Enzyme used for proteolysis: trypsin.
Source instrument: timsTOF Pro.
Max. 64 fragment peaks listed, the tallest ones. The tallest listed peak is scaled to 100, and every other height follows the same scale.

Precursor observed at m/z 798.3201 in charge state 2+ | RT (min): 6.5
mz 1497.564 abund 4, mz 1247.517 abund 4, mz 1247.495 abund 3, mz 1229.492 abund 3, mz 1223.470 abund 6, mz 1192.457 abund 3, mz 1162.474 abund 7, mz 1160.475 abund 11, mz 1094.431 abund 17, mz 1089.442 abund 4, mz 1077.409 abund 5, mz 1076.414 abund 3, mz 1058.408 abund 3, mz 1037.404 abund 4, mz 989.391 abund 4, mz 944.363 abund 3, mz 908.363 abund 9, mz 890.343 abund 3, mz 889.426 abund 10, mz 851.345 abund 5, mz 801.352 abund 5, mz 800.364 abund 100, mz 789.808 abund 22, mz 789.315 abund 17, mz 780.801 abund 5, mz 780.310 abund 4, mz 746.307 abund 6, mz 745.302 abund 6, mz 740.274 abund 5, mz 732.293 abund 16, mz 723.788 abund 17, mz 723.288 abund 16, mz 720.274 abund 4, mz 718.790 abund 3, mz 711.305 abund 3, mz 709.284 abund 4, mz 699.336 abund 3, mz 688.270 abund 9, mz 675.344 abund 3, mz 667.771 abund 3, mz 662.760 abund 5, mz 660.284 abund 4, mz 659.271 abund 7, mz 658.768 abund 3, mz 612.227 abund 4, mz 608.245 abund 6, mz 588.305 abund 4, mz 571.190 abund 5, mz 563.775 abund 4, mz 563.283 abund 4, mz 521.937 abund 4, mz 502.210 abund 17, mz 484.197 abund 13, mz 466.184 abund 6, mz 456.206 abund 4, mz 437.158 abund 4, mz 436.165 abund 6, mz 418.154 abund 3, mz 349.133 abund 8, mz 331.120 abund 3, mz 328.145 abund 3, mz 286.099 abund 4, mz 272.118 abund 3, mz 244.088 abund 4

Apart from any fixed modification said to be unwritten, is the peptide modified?
No reportable modification.

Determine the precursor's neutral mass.
In daltons, 1594.626, from (m/z − 1.00728) × 2.

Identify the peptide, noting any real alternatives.
VGDTEGEYHTASSEN (prob. 0.99)

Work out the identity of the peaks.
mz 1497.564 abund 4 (?), mz 1247.517 abund 4 (b(12)), mz 1247.495 abund 3 (?), mz 1229.492 abund 3 (b(12)-H2O), mz 1223.470 abund 6 (y(11)), mz 1192.457 abund 3 (?), mz 1162.474 abund 7 (?), mz 1160.475 abund 11 (b(11)), mz 1094.431 abund 17 (y(10)), mz 1089.442 abund 4 (b(10)), mz 1077.409 abund 5 (y(10)-NH3), mz 1076.414 abund 3 (y(10)-H2O), mz 1058.408 abund 3 (?), mz 1037.404 abund 4 (y(9)), mz 989.391 abund 4 (?), mz 944.363 abund 3 (?), mz 908.363 abund 9 (y(8)), mz 890.343 abund 3 (y(8)-H2O), mz 889.426 abund 10 (?), mz 851.345 abund 5 (b(8)), mz 801.352 abund 5 (?), mz 800.364 abund 100 (?), mz 789.808 abund 22 (precursor-NH3^2+), mz 789.315 abund 17 (precursor-H2O^2+), mz 780.801 abund 5 (?), mz 780.310 abund 4 (?), mz 746.307 abund 6 (?), mz 745.302 abund 6 (y(7)), mz 740.274 abund 5 (y(14)-NH3^2+), mz 732.293 abund 16 (b(14)^2+), mz 723.788 abund 17 (b(14)-H2O^2+ 13C), mz 723.288 abund 16 (b(14)-H2O^2+), mz 720.274 abund 4 (y(13)^2+), mz 718.790 abund 3 (?), mz 711.305 abund 3 (?), mz 709.284 abund 4 (?), mz 699.336 abund 3 (?), mz 688.270 abund 9 (b(7)), mz 675.344 abund 3 (?), mz 667.771 abund 3 (b(13)^2+), mz 662.760 abund 5 (y(12)^2+), mz 660.284 abund 4 (?), mz 659.271 abund 7 (?), mz 658.768 abund 3 (b(13)-H2O^2+), mz 612.227 abund 4 (y(11)^2+), mz 608.245 abund 6 (y(6)), mz 588.305 abund 4 (?), mz 571.190 abund 5 (?), mz 563.775 abund 4 (?), mz 563.283 abund 4 (?), mz 521.937 abund 4 (?), mz 502.210 abund 17 (b(5)), mz 484.197 abund 13 (b(5)-H2O), mz 466.184 abund 6 (?), mz 456.206 abund 4 (?), mz 437.158 abund 4 (?), mz 436.165 abund 6 (y(4)), mz 418.154 abund 3 (y(4)-H2O), mz 349.133 abund 8 (y(3)), mz 331.120 abund 3 (y(3)-H2O), mz 328.145 abund 3 (?), mz 286.099 abund 4 (?), mz 272.118 abund 3 (b(3)), mz 244.088 abund 4 (y(2)-H2O)

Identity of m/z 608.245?
The m/z 608.245 peak is y(6), meaning the last 6 residues (TASSEN), charge 1+.

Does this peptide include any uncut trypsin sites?
No.

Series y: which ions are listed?
y3, y4, y6, y7, y8, y9, y10, y11, y12 and y13.